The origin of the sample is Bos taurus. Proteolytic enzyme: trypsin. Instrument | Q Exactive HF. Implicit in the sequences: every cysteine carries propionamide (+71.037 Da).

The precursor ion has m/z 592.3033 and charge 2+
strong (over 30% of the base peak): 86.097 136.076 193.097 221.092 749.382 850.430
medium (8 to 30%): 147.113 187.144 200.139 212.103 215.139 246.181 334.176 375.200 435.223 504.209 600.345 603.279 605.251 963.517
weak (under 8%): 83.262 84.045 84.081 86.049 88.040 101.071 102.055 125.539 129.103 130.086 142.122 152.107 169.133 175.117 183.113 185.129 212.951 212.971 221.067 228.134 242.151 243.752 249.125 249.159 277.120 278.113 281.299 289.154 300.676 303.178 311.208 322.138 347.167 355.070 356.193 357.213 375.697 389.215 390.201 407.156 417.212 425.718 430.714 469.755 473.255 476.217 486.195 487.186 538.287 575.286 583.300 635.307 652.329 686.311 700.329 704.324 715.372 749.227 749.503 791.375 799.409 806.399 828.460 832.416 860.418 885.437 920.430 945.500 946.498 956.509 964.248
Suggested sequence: GYLTPNYEVK (0.99)
Formula: C55H82N12O17
Error: -0.0 ppm
Matched intensity: 78%
Backbone bonds with an ion: 7 of 9
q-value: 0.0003
Protein match: Peptidoglycan recognition protein 1 (PGLYRP1, Q8SPP7)
Species: Bos taurus
Assignments: 84.045 is imm E-H2O, 84.081 is imm K-NH3, 86.097 is imm L/I, 102.055 is imm E, 129.103 is y1-H2O, 130.086 is y1-NH3, 136.076 is imm Y, 147.113 is y1, 187.144 is int(LT-CO), 193.097 is a2, 212.103 is int(PN), 215.139 is int(LT), 221.092 is b2, 246.181 is y2, 278.113 is int(NY), 334.176 is b3, 357.213 is y3-H2O, 407.156 is int(NYE), 417.212 is b4-H2O, 425.718 is y7++, 435.223 is b4, 473.255 is y8-H2O++, 476.217 is int(TPNY), 504.209 is int(PNYE), 538.287 is y4, 583.300 is p-H2O++, 603.279 is int(PNYEV), 635.307 is y5-NH3, 652.329 is y5, 749.382 is y6, 791.375 is b7-H2O, 832.416 is y7-H2O, 850.430 is y7, 945.500 is y8-H2O, 946.498 is y8-H2O isotope, 963.517 is y8